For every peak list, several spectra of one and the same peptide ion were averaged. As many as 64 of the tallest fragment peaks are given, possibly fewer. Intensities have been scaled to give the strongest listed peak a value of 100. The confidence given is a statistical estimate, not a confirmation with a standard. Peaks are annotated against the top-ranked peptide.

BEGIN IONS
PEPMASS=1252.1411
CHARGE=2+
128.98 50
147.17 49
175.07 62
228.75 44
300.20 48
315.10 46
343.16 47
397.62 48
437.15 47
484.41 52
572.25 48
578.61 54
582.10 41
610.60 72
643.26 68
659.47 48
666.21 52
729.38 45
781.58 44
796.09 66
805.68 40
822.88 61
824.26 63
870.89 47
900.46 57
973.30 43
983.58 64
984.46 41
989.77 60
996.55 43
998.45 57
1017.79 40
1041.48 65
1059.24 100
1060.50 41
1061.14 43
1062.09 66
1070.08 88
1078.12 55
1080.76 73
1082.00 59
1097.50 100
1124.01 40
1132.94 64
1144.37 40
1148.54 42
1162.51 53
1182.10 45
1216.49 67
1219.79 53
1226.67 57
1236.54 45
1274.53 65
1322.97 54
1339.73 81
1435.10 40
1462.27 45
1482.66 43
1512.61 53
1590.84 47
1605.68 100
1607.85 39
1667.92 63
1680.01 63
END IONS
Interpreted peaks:
mz,ion
1097.50,y11
1339.73,y13
643.26,b7-H2O
824.26,b8
1680.01,y16
1226.67,y12
147.17,y1
572.25,b6-H2O
315.10,b3
729.38,y7
996.55,y10
Suggested sequence: NISM(ox)GAAYLNILETGPLAGIEDPK (fairly high)
Intensity explained: 19%; Cleavages seen: 8 of 23; From protein: Endo-type membrane-bound lytic murein transglycosylase A (emtA, P0C960); Organism: Escherichia coli

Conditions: Organism of origin: Escherichia coli. Fragmentation was done with HCD. Fragment masses are of low resolution, good to about 0.5 m/z.